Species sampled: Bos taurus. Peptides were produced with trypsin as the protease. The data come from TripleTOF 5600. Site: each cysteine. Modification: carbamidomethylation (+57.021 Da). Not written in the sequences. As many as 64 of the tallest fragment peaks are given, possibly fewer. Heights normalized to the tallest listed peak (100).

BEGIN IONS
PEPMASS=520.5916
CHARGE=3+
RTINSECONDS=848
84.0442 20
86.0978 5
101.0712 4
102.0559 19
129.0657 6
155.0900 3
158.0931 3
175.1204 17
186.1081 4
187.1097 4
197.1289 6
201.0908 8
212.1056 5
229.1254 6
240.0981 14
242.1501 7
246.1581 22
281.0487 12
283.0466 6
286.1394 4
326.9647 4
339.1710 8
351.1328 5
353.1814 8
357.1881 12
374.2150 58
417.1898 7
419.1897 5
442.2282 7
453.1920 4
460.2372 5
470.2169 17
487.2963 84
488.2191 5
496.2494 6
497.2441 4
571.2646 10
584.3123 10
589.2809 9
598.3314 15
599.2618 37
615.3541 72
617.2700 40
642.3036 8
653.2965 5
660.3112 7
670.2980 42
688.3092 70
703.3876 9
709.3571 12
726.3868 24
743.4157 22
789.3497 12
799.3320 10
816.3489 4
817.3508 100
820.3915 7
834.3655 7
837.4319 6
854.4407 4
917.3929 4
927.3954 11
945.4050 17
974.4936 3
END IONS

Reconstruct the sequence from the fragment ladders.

With m/z 520.5916 and charge 3+, the precursor has a neutral mass of 1558.753 Da.

y series, read from the C-terminus, starting from water plus a proton (19.018):
y1 175.1204: +156.1026 = R
y2 246.1581: +71.0377 = A
y3 374.2150: +128.0569 = Q
y4 487.2963: +113.0813 = L/I
y5 615.3541: +128.0578 = Q
y6 743.4157: +128.0616 = Q
From the final y ion to the whole peptide (MH+): 816.34 = an unread stretch

b series, N-terminal residue first, counted from a proton (1.007):
b ion 417.1898: +416.1825 = an unread stretch
b ion 488.2191: +71.0293 = A
b ion 617.2700: +129.0509 = E
b ion 688.3092: +71.0392 = A
b ion 817.3508: +129.0416 = E
b ion 945.4050: +128.0542 = Q

Putting the steps together: [gap 416.1825]AEAEQQLQAR. This is not a full sequence. Leu and Ile weigh the same, so both are written L.

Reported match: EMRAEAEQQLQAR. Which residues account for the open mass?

Gap 416.1825 -> EMR (416.184)
Calculated mass 1558.752 Da; observed 1558.753 Da.

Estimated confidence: secure, 99%
Assigned peaks: 175.1204 y1 | 246.1581 y2 | 374.2150 y3 | 487.2963 y4 | 615.3541 y5 | 743.4157 y6 | 417.1898 b3 | 488.2191 b4 | 617.2700 b5 | 688.3092 b6 | 817.3508 b7 | 945.4050 b8 | 158.0931 y1-NH3 | 229.1254 y2-NH3 | 357.1881 y3-NH3 | 598.3314 y5-NH3 | 726.3868 y6-NH3 | 854.4407 y7-H2O | 470.2169 b4-H2O | 599.2618 b5-H2O | 670.2980 b6-H2O | 799.3320 b7-H2O | 927.3954 b8-H2O | 102.0559 a1 | 660.3112 a6 | 789.3497 a7 | 242.1501 int. QL | 84.0442 imm(E-H2O) | 86.0978 imm(L/I) | 101.0712 imm(Q)